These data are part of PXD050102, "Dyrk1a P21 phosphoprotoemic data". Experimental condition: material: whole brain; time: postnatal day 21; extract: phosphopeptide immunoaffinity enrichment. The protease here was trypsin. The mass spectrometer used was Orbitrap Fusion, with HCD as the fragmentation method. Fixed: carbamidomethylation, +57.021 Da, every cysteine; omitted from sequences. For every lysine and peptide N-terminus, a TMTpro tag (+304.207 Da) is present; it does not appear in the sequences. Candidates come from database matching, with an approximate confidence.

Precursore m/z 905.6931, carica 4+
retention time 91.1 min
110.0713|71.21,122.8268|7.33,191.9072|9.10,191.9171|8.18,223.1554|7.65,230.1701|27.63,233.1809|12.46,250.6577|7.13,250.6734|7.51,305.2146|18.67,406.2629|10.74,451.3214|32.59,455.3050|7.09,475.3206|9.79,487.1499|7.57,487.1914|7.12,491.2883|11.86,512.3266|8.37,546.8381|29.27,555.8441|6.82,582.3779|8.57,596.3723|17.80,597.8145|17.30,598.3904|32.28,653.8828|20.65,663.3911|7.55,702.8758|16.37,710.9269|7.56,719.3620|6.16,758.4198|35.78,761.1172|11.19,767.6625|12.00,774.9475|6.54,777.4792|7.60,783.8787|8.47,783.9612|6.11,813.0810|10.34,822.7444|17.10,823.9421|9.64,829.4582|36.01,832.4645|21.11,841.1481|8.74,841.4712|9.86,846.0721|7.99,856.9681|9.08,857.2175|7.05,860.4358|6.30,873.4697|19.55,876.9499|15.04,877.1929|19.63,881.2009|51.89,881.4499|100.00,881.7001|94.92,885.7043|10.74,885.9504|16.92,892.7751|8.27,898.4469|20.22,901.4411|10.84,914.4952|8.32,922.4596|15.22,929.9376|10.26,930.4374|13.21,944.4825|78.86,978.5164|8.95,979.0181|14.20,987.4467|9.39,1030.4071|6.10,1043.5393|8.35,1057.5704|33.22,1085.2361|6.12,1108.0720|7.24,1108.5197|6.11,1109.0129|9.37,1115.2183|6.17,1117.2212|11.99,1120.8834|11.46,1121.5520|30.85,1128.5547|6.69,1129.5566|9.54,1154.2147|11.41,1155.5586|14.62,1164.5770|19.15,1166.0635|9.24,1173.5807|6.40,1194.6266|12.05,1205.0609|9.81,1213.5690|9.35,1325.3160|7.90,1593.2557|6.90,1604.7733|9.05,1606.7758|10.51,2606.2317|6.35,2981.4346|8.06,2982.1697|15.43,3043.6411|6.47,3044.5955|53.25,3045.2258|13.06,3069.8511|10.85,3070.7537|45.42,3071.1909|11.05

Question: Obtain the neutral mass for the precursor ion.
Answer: 3618.743 Da, which is the difference m/z − 1.00728 multiplied by 4.

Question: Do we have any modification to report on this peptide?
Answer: Reportable modification: yes; phosphorylation on S5.

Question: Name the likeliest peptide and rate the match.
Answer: TAKNS[+79.9663]VDLEDYEEQDHLDACFK (99%)

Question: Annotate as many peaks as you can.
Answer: {"451.32": "y(1)", "598.39": "y(2)", "758.42": "y(3)", "829.46": "y(4)", "944.48": "y(5)", "1057.57": "y(6)", "1194.63": "y(7)", "597.81": "y(7)++", "719.36": "y(9)++", "783.88": "y(10)++", "929.94": "y(12)++", "987.45": "y(13)++", "1108.52": "y(15)++", "406.26": "b(1)", "455.31": "b(3)++", "512.33": "b(4)++", "702.88": "b(7)++", "823.94": "b(9)++", "881.45": "b(10)++", "1213.57": "b(15)++", "546.84": "b(5)-H3PO4++", "596.37": "b(6)-H3PO4++", "653.88": "b(7)-H3PO4++", "774.95": "b(9)-H3PO4++", "832.46": "b(10)-H3PO4++", "978.52": "b(12)-H3PO4++", "1164.58": "b(15)-H3PO4++", "1205.06": "b(15)-NH3++", "881.20": "p-H3PO4++++", "901.44": "p-NH3++++", "110.07": "H immonium", "305.21": "tag ion", "930.44": "y(12)++ M+1", "979.02": "b(12)-H3PO4++ M+1", "1109.01": "y(15)++ M+1"}